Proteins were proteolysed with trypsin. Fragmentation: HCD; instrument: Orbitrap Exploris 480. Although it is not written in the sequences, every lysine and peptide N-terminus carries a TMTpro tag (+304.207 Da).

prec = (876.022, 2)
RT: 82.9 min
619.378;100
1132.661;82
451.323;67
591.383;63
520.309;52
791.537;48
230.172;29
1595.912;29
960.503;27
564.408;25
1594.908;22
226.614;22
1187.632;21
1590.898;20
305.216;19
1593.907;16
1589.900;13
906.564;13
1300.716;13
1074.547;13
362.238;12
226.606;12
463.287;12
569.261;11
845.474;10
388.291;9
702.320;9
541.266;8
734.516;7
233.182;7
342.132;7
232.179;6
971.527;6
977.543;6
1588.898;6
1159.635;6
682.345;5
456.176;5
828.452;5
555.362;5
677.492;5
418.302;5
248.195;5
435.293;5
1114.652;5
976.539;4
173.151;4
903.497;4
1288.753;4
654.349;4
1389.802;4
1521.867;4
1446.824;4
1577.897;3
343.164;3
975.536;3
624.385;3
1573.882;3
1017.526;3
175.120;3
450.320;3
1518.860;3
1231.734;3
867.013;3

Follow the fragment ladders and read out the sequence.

Given a precursor m/z of 876.022 and a charge of 2+, the neutral mass equals 1750.029 Da.

For the y series, read from the C-terminus and start from water plus a proton (19.018):
y1 451.323: +432.305 = K(+304.21)
y2 564.408: +113.085 = L/I
y3 677.492: +113.084 = L/I
y4 734.516: +57.024 = G
y5 791.537: +57.021 = G
y6 906.564: +115.027 = D
y8 1132.661: +226.097 = a gap that could be E + P
y9 1231.734: +99.073 = V
y10 1288.753: +57.019 = G
y11 1389.802: +101.049 = T
The gap from the last y ion to the whole peptide (MH+) is 361.23, which corresponds to G with the terminal +304.21

b ladder (N-terminus first), start = proton (1.007):
b1 362.238: +361.231 = G with the terminal +304.21
b2 463.287: +101.049 = T
b3 520.309: +57.022 = G
b4 619.378: +99.069 = V
b6 845.474: +226.096 = a gap that could be E + P
b7 960.503: +115.029 = D
b8 1017.526: +57.023 = G
b9 1074.547: +57.021 = G
b10 1187.632: +113.085 = L/I
b11 1300.716: +113.084 = L/I
What remains between the final b ion and the whole peptide (MH+, less water)? 432.31 = K(+304.21)

These steps get as far as GTGV<226.096>DGGLLK, leaving the gaps open. L is written for L/I.

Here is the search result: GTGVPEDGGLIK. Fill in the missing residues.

The gap of 226.096 is PE, calculated 226.095.
Whole peptide: calculated 1750.012 Da, measured 1750.029.

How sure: confident, 99%
Assigned peaks:
305.216: whole tag
342.132: int. PED
343.164: int. DGGL
362.238: b1
435.293: a2
451.323: y1
456.176: int. PEDGG
463.287: b2
520.309: b3
564.408: y2
569.261: int. PEDGGL
591.383: a4
619.378: b4
677.492: y3
734.516: y4
791.537: y5
845.474: b6
867.013: precursor-H2O++
906.564: y6
960.503: b7
1017.526: b8
1074.547: b9
1114.652: y8-H2O
1132.661: y8
1159.635: a10
1187.632: b10
1231.734: y9
1288.753: y10
1300.716: b11
1389.802: y11